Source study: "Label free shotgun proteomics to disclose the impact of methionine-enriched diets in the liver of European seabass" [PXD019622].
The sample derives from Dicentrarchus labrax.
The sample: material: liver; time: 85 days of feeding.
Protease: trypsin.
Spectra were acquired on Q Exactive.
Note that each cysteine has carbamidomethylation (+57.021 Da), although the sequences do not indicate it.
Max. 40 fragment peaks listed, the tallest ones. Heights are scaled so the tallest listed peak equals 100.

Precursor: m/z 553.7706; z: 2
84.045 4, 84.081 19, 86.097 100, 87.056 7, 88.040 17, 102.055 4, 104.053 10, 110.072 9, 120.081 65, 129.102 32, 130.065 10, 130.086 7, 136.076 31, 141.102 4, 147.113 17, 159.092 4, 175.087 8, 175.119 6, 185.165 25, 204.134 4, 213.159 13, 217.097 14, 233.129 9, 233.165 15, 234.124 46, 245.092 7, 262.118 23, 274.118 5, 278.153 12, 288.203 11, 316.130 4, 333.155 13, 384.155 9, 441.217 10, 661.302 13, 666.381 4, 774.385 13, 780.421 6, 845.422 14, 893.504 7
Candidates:
  NFAIGYYMK: very strong
Theoretical neutral mass: 1105.5267 Da; Precursor mass error: -0.0 ppm; Cleavages seen: 6 of 8; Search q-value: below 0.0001; Neutral mass: 1105.527 Da; Order taken from the database: N1-F2, G5-Y6
Peak labels: 84.081 imm(K-NH3), 86.097 imm(L/I), 87.056 a1+, 104.053 imm(M), 120.081 imm(F), 129.102 y1-H2O+, 130.086 y1-NH3+, 136.076 imm(Y), 147.113 y1+, 234.124 a2+, 245.092 b2-NH3+, 262.118 b2+, 278.153 y2+, 316.130 b3-NH3+, 333.155 b3+, 384.155 int(GYY), 441.217 y3+, 661.302 y5+, 774.385 y6+, 845.422 y7+